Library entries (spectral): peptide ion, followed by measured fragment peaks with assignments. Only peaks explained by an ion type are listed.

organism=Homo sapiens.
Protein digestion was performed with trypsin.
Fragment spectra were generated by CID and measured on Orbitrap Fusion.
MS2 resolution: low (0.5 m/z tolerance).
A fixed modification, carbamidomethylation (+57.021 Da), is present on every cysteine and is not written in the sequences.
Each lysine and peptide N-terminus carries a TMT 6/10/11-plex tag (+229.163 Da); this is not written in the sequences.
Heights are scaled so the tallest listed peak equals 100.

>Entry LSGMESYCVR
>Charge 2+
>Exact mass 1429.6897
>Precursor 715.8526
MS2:
(257.15 | 4) "y2-NH3", (315.27 | 15) "a1", (343.39 | 32) "b1", (402.28 | 6) "a2", (430.30 | 17) "b2",
(487.29 | 12) "b3", (590.41 | 8) "a4", (597.33 | 7) "y4", (618.37 | 24) "b4", (684.29 | 65) "y5",
(685.20 | 14) "y5+i", (707.04 | 52) "parent-H2O^2", (719.40 | 6) "a5", (747.34 | 75) "b5", (748.41 | 5) "b5+i",
(813.22 | 10) "y6", (816.39 | 11) "b6-H2O", (834.40 | 25) "b6", (944.45 | 11) "y7", (969.46 | 7) "a7",
(979.52 | 10) "b7-H2O", (997.44 | 31) "b7", (1001.42 | 26) "y8", (1002.32 | 3) "y8+i", (1088.51 | 100) "y9",
(1089.47 | 14) "y9+i", (1129.51 | 4) "a8", (1157.53 | 30) "b8", (1158.36 | 7) "b8+i", (1228.56 | 3) "a9",
(1238.62 | 4) "b9-H2O", (1256.64 | 22) "b9", (1257.57 | 3) "b9+i"
Assignment confidence: confident